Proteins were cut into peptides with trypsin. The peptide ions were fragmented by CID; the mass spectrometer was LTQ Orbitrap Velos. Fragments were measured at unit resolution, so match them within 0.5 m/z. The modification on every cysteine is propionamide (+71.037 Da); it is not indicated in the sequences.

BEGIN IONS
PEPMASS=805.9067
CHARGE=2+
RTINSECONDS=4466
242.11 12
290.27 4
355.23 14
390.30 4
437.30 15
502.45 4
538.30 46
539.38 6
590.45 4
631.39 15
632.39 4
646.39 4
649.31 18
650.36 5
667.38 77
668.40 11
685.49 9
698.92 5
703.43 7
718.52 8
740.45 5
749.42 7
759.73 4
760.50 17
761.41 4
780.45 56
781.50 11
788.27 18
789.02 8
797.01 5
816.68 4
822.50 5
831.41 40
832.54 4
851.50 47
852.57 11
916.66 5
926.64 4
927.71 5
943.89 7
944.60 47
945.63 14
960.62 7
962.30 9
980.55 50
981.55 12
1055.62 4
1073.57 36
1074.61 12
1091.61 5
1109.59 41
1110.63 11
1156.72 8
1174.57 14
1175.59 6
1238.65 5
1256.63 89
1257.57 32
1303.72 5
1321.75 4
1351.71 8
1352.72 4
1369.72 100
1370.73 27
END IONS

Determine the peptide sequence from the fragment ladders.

From precursor m/z 805.9067 and charge 2+, the neutral mass comes to 1609.799 Da.

y-ion ladder, read starting at the C-terminus, from H2O plus a proton (19.018):
y2 290.27: +271.25 = a gap (could be C(+71.04) + P, or D + R, in either order)
y3 437.30: +147.03 = F
y4 538.30: +101.00 = T
y5 667.38: +129.08 = E
y6 780.45: +113.07 = L/I
y7 851.50: +71.05 = A
y8 980.55: +129.05 = E
y9 1109.59: +129.04 = E
y10 1256.63: +147.04 = F
y11 1369.72: +113.09 = L/I
Last y ion to whole peptide (MH+): 241.09 = a gap (could be K/Q + L/I, in either order)

b ladder (N-terminus first), start = proton (1.007):
b2 242.11: +241.10 = a gap (could be K/Q + L/I, in either order)
b3 355.23: +113.12 = L/I
b4 502.45: +147.22 = F
b5 631.39: +128.94 = E
b6 760.50: +129.11 = E
b7 831.41: +70.91 = A
b8 944.60: +113.19 = L/I
b9 1073.57: +128.97 = E
b10 1174.57: +101.00 = T
b11 1321.75: +147.18 = F
Delta mass, final b ion to full peptide (MH+ minus water): 271.05 = a gap (could be C(+71.04) + P, or D + R, in either order)

The steps fix [gap 241.10]LFEEALETF[gap 271.25], where a mass stands for residues that they leave open. L stands for leucine or isoleucine, which have the same mass.

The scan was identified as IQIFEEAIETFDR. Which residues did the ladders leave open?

IQ accounts for the 241.10 gap (calc. 241.143).
DR accounts for the 271.25 gap (calc. 271.128).
Calculated mass 1609.799 Da; observed 1609.799 Da.

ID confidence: 99%
Matched peaks: 1369.72 is y11, 1256.63 is y10, 667.38 is y5, 780.45 is y6, 980.55 is y8, 851.50 is y7, 944.60 is b8, 538.30 is y4, 1109.59 is y9, 831.41 is b7, 1073.57 is b9, 1257.57 is y10 M+1, 1370.73 is y11 M+1, 649.31 is y5-H2O, 760.50 is b6, 437.30 is y3, 631.39 is b5, 355.23 is b3, 1174.57 is b10, 945.63 is b8 M+1, 242.11 is b2, 1074.61 is b9 M+1, 981.55 is y8 M+1, 781.50 is y6 M+1, 668.40 is y5 M+1, 1110.63 is y9 M+1, 852.57 is y7 M+1, 685.49 is y11++, 1156.72 is b10-H2O, 1351.71 is y11-H2O, 749.42 is y12++, 1175.59 is b10 M+1, 539.38 is y4 M+1, 740.45 is y12-H2O++, 916.66 is a8, 797.01 is parent-H2O++, 1091.61 is y9-H2O, 1238.65 is y10-H2O, 1303.72 is b11-H2O, 926.64 is b8-H2O, 832.54 is b7 M+1, 761.41 is b6 M+1, 632.39 is b5 M+1, 290.27 is y2, 1055.62 is b9-H2O, 1321.75 is b11, 502.45 is b4